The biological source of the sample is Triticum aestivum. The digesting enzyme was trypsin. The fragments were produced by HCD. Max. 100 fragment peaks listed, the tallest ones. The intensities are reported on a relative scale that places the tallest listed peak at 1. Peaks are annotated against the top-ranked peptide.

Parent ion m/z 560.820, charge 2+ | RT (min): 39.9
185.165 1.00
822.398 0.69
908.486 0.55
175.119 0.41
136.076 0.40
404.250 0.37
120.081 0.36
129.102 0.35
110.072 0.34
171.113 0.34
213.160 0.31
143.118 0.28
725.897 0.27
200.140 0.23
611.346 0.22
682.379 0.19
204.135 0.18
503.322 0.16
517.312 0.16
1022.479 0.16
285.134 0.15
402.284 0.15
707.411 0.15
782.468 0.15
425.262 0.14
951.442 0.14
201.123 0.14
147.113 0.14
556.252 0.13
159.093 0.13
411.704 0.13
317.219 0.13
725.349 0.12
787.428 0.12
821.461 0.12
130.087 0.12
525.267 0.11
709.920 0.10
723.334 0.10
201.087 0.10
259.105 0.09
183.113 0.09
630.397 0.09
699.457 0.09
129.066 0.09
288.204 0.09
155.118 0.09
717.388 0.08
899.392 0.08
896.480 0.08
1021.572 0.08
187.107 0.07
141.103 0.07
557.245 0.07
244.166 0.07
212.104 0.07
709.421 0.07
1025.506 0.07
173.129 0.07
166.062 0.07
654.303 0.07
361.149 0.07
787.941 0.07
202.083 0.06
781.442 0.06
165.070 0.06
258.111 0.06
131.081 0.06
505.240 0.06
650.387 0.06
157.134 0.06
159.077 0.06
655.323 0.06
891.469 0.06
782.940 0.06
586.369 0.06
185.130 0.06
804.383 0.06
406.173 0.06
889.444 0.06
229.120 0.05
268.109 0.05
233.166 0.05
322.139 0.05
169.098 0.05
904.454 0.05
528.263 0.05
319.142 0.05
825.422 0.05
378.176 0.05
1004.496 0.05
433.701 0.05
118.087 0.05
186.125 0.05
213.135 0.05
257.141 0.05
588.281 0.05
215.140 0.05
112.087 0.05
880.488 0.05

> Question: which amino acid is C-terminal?
Lysine (K)

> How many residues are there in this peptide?
The peptide is 11 residues long.

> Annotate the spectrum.
y1 +K 147.113 | y2 +G 204.135 | y3 +L 317.219 | y4 +S 404.250 | y5 +V 503.322 | y6 +F 650.387 | y7 +G 707.411 | y8 +N 821.461 | y9 +S 908.486 | y10 +L 1021.572 | b2 +VL 213.160 | b7 717.388 | y1-H2O 129.102 | y1-NH3 130.087 | y2-H2O 186.125 | y2-NH3 187.107 | y9-NH3 891.469 | a2 185.165 | SNG internal 259.105 | NGF internal 319.142 | SNGF internal 406.173 | imm(F) 120.081

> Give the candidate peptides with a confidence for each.
VLSNGFVSLGK
Assignment confidence: very high
Apparently also in the isolation window: FHDGVVEDVAWHLR, 3+, precursor 560.61. Ions: y1 175.119 | b2 285.134 | y2 288.204 | y3 425.262 | b5 556.252 | y4 611.346 | b6 655.323 | y5 682.379 | y7 896.480 | b8 899.392